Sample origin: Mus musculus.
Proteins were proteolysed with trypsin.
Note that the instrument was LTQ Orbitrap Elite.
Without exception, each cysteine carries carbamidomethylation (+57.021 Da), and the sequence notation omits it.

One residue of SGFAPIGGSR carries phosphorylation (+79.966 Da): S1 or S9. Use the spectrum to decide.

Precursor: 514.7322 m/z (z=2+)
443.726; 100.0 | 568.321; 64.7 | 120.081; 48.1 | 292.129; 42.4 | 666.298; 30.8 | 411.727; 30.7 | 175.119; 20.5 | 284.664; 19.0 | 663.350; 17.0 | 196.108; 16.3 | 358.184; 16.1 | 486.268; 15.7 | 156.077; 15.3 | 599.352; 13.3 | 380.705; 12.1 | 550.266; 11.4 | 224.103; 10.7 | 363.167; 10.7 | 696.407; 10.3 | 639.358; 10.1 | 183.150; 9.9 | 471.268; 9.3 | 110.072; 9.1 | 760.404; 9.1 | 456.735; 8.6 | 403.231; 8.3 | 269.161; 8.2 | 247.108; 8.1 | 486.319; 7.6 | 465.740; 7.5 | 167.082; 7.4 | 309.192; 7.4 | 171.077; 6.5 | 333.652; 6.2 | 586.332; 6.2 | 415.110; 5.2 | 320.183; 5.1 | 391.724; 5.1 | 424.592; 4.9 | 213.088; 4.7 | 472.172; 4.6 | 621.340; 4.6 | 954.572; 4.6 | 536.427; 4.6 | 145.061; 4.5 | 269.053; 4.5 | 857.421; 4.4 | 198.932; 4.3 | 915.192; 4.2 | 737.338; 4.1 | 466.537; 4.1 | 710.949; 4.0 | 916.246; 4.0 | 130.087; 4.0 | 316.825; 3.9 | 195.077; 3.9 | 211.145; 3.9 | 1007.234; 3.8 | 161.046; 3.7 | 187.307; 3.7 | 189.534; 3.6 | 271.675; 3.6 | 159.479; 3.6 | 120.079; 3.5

The site turns out to be S9: SGFAPIGGS(ph)R. Judged by b3 at 292.129, b4 at 363.167 and y6 at 666.298, the fit is to S9 and not to S1.

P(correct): 0.99
Assignments: 120.081 -> F immonium; 145.061 -> b2; 175.119 -> y1; 284.664 -> y6-H3PO4^2; 292.129 -> b3; 320.183 -> y7-H3PO4^2; 333.652 -> y6^2; 358.184 -> y4-H3PO4; 363.167 -> b4; 465.740 -> parent-H3PO4^2; 471.268 -> y5-H3PO4; 568.321 -> y6-H3PO4; 639.358 -> y7-H3PO4; 666.298 -> y6; 737.338 -> y7